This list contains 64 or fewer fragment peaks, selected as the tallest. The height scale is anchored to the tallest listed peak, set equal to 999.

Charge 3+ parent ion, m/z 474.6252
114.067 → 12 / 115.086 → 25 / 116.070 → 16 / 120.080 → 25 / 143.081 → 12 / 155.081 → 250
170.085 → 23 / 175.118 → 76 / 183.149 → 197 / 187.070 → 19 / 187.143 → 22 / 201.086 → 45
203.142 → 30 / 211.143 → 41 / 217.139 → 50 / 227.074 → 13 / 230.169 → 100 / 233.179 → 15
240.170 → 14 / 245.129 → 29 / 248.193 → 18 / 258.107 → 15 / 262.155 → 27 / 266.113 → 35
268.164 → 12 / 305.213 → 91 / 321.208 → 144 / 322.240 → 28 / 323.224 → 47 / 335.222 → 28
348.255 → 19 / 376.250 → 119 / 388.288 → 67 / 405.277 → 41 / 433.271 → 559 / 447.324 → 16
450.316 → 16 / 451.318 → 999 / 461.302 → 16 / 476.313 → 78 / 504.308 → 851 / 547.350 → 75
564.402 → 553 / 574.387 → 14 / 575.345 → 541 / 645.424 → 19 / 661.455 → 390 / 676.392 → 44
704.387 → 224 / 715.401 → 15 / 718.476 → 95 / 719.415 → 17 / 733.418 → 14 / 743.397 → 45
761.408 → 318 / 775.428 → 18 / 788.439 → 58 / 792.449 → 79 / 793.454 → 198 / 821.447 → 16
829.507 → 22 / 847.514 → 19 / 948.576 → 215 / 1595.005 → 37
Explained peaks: y1 +K(+304.21) 451.318; y2 +L 564.402; y3 +P 661.455; y4 +G 718.476; y5 +E 847.514; b1 +(+304.21)-Q 433.271; b2 +A 504.308; b3 +A 575.345; b4 +E 704.387; b5 +G 761.408; y5-H2O 829.507; b5-H2O 743.397; a1 405.277; a2 476.313; a3 547.350; a4 676.392; a5 733.418; internal-AA-CO 115.086; internal-AA 143.081; internal-GP 155.081; internal-PL-CO 183.149; internal-EG 187.070; internal-AE 201.086; internal-PL 211.143; internal-AEG 258.107; internal-GPL 268.164; cleaved tag 305.213
Proposed peptides:
1. (+304.21)-QAAEGPLK(+304.21), 0.99
Monoisotopic mass: 1420.8535 Da
Intensity explained: 77%
Bond coverage: 7 of 7
Precursor neutral mass: 1420.854 Da
Stretches of unproven order: none

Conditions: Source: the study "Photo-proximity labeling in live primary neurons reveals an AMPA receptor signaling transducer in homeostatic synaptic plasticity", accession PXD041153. Biological source: Rattus norvegicus. Antibody-directed photo-proximity biotinylation in live neurons, streptavidin enrichment, digestion, TMT labelling and fractionation; nanoLC C18 120 min gradient on Orbitrap Exploris 480 with FAIMS (-50/-57/-64 V), positive DDA, HCD. Sample details: material: primary neurons. The protease here was trypsin. The instrument used was Orbitrap Exploris 480. Note that fragments of known charge are reported as if singly charged.